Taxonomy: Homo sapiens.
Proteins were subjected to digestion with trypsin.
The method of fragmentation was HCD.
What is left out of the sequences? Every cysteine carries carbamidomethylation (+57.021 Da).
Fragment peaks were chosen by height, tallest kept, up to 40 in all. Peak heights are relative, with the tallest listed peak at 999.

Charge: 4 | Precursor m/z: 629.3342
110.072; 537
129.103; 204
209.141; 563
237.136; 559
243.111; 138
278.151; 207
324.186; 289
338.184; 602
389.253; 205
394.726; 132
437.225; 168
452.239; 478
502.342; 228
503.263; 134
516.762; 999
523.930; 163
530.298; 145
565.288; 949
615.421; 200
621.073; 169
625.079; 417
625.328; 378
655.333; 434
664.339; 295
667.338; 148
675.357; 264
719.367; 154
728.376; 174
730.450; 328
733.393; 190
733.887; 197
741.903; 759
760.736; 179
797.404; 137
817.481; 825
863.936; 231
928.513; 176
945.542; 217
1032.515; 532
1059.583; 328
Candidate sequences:
1) HVLTSHIDEPPTQNQSDLLNKK	99%
Calculated mass: 2513.2874 Da; Precursor mass error: +8.1 ppm; Intensity explained: 88%
What each peak is:
110.072; 537 <imm(H)>
129.103; 204 <y1-H2O>
209.141; 563 <a2>
237.136; 559 <b2>
243.111; 138 <int. QN>
278.151; 207 <n/a>
324.186; 289 <n/a>
338.184; 602 <b6^2>
389.253; 205 <y3>
394.726; 132 <b7^2>
437.225; 168 <n/a>
452.239; 478 <b8^2>
502.342; 228 <y4>
503.263; 134 <n/a>
516.762; 999 <b9^2>
523.930; 163 <b14^3>
530.298; 145 <y9^2>
565.288; 949 <b10^2>
615.421; 200 <y5>
621.073; 169 <n/a>
625.079; 417 <precursor-NH3^4>
625.328; 378 <precursor-NH3^4 isotope>
655.333; 434 <b12-H2O^2>
664.339; 295 <b12^2>
667.338; 148 <n/a>
675.357; 264 <b6>
719.367; 154 <b13-H2O^2>
728.376; 174 <b13^2>
730.450; 328 <y6>
733.393; 190 <y13-NH3^2>
733.887; 197 <n/a>
741.903; 759 <y13^2>
760.736; 179 <n/a>
797.404; 137 <n/a>
817.481; 825 <y7>
863.936; 231 <y15^2>
928.513; 176 <y8-NH3>
945.542; 217 <y8>
1032.515; 532 <b9>
1059.583; 328 <y9>